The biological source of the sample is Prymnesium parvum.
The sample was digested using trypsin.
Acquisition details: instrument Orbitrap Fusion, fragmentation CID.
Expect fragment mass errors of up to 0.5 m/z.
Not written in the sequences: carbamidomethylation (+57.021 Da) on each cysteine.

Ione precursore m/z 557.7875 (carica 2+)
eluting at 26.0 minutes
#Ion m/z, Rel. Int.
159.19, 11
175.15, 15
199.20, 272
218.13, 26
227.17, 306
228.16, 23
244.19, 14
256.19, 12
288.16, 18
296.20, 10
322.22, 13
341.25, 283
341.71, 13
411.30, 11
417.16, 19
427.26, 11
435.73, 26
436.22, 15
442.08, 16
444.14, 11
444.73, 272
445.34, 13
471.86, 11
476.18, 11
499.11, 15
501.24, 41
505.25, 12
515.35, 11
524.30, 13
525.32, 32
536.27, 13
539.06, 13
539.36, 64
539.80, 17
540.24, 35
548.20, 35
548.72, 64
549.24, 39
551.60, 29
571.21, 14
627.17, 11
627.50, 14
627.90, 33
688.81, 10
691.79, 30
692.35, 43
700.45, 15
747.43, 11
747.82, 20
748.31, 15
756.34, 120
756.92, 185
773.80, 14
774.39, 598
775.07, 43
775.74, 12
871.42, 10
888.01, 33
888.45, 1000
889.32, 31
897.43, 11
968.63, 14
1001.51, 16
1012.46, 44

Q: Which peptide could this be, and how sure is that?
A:
* IINPNTDEAK (confidence 98%)

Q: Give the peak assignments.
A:
  888.45 y8
  774.39 y7
  227.17 b2
  341.25 b3
  444.73 y8 2+
  199.20 a2
  756.34 y7-H2O
  548.72 p-H2O 2+
  501.24 y9 2+
  889.32 y8 isotope
  218.13 y2
  435.73 y8-H2O 2+

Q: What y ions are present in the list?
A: y2, y7, y8 and y9.

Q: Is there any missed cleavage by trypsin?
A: No site was missed.

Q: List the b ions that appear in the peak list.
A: b2 and b3.